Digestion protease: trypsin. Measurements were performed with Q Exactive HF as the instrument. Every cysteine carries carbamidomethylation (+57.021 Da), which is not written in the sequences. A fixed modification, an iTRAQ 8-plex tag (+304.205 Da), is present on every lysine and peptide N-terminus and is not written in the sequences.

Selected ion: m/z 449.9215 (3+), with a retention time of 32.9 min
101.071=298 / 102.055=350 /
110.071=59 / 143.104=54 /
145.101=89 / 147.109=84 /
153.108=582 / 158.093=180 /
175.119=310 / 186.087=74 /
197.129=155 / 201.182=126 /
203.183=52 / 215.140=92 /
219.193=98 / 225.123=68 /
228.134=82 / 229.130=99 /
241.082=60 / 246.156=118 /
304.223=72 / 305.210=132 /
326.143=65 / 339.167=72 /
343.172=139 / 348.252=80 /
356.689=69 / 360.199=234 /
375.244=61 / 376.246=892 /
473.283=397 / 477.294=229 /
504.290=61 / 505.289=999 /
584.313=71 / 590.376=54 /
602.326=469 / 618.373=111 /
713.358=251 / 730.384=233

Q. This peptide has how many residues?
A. Peptide length = 9 residues.

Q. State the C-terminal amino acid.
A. R, that is, arginine.

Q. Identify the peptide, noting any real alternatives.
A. AELQELNAR
Probability: 99%

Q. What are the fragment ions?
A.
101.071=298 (Imm-Q) / 102.055=350 (Imm-E) /
110.071=59 (?) / 143.104=54 (?) /
145.101=89 (?) / 147.109=84 (?) /
153.108=582 (?) / 158.093=180 (y1-NH3+) /
175.119=310 (y1+) / 186.087=74 (internal-NA) /
197.129=155 (?) / 201.182=126 (?) /
203.183=52 (?) / 215.140=92 (?) /
219.193=98 (?) / 225.123=68 (?) /
228.134=82 (internal-LN) / 229.130=99 (y2-NH3+) /
241.082=60 (?) / 246.156=118 (y2+) /
304.223=72 (?) / 305.210=132 (?) /
326.143=65 (?) / 339.167=72 (?) /
343.172=139 (y3-NH3+) / 348.252=80 (a1+) /
356.689=69 (y6-H2O++) / 360.199=234 (y3+) /
375.244=61 (?) / 376.246=892 (b1+) /
473.283=397 (y4+) / 477.294=229 (a2+) /
504.290=61 (?) / 505.289=999 (b2+) /
584.313=71 (y5-H2O+) / 590.376=54 (a3+) /
602.326=469 (y5+) / 618.373=111 (b3+) /
713.358=251 (y6-NH3+) / 730.384=233 (y6+)

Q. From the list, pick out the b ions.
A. b1, b2 and b3.